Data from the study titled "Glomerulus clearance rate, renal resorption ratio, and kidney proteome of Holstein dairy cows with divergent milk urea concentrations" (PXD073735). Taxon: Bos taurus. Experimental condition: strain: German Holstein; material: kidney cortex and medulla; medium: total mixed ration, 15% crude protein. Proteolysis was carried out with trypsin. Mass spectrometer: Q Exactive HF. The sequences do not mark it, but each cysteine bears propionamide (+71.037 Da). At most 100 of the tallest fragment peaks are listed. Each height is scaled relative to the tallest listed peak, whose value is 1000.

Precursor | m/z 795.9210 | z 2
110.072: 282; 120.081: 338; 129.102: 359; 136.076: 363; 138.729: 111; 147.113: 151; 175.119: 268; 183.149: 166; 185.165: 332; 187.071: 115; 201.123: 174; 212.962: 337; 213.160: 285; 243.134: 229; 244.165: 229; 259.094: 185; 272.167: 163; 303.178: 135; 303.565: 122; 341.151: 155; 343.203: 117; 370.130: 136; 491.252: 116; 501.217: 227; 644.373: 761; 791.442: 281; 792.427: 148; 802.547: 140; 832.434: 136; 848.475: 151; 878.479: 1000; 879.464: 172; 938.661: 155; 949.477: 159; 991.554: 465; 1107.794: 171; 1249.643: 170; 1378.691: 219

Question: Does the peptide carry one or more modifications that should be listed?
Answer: Nope.

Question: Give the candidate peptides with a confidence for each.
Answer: VLEEEISFPLTTGR [99%]

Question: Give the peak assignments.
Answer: 175.119 -> y1; 644.373 -> y6; 791.442 -> y7; 878.479 -> y8; 991.554 -> y9; 1249.643 -> y11; 1378.691 -> y12; 213.160 -> b2; 185.165 -> a2; 201.123 -> internal-IS; 243.134 -> internal-LE; 259.094 -> internal-EE; 501.217 -> internal-LEEE; 120.081 -> imm. F

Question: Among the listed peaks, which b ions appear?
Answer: b2.

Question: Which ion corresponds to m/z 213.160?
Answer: The ion observed at m/z 213.160 is b2. It represents the first 2 residues (VL), charge 1+.